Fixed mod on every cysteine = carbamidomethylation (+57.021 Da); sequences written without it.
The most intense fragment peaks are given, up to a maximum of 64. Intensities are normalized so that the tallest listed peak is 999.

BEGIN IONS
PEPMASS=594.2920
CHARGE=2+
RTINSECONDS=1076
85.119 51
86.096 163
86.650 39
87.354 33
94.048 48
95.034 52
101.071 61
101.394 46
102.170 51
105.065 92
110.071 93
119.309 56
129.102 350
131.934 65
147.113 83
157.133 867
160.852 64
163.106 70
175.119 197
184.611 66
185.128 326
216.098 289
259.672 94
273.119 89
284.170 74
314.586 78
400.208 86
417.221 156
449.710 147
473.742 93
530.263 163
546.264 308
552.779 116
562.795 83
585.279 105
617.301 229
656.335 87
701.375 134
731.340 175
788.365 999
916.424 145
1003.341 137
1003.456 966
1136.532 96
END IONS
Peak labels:
- 175.12: y1
- 417.22: y3
- 546.26: y4
- 617.30: y5
- 731.34: y6
- 788.37: y7
- 916.42: y8
- 1003.46: y9
- 185.13: b2
- 449.71: y8-H2O²⁺
- 157.13: a2
- 216.10: internal-SQ
- 273.12: internal-SQG
- 86.10: imm. L/I
- 101.07: imm. Q
Rank 1: AISQGNAENQR
Est. probability: 0.99
Molecular formula: C46H78N18O19 | Calculated mass: 1186.5691 Da | Mass error: +0.3 ppm | Intensity explained: 66% | From protein: CRISPR-associated endonuclease Cas9 (cas9, A0A2M8M9S1) | Position in protein: 700-710 | Organism: Prevotella intermedia | Precursor neutral mass: 1186.569 Da | Order taken from the database: A1-I2, N9-Q10

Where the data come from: Source organism: Prevotella intermedia ATCC 25611 = DSM 20706. Sample details: strain: ATCC 25611; medium: brain-heart infusion and tryptic soy broth with hemin, vitamin K and cysteine; time: 24 h growth. Proteolytic enzyme: trypsin. The measurements were made on Orbitrap Fusion Lumos.